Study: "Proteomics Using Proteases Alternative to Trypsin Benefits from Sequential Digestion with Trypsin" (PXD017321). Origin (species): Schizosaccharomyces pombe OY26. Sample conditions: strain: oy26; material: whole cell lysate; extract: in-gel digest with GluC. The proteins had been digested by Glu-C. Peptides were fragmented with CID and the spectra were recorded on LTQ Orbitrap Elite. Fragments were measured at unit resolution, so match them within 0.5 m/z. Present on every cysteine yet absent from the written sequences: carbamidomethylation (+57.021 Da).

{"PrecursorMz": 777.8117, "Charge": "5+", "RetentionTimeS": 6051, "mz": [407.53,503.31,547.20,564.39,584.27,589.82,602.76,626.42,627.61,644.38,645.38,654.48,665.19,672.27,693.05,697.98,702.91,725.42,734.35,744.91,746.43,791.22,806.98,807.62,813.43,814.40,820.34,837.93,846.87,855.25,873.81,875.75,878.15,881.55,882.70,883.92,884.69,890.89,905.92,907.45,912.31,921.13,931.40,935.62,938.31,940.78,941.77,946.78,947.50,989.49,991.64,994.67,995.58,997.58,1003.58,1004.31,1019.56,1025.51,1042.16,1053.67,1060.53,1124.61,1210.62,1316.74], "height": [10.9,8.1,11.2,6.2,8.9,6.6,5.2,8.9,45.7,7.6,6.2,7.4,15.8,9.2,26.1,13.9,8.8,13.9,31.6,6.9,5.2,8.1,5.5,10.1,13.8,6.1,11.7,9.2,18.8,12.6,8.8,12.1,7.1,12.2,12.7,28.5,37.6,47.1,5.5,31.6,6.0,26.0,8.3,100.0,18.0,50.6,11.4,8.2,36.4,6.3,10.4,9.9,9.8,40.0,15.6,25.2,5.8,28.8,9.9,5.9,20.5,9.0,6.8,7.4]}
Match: KVCKAFQITGPYNMQIILAQNPDKPDTPDLKVIE
Confidence in the match: 90%
Other contenders: none close
PTMs: only the fixed ones | Elemental formula: C174H282N44O52S2 | Calculated mass: 3884.0216 Da | Explained intensity: 31% | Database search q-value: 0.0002 | Source protein: Carbamoyl phosphate synthase arginine-specific large chain, mitochondrial (arg4, O94313) | Species: Schizosaccharomyces pombe
Assignments:
* 407.53 = y7++
* 584.27 = y5-NH3
* 665.19 = b17+++
* 702.91 = b18+++
* 734.35 = b6
* 813.43 = y7
* 814.40 = y7 isotope
* 883.92 = b15++
* 890.89 = y16++
* 940.78 = b16++
* 947.50 = y17++
* 994.67 = y18-H2O++
* 1003.58 = y18++
* 1053.67 = b18++
* 1060.53 = y19++
* 1210.62 = b21++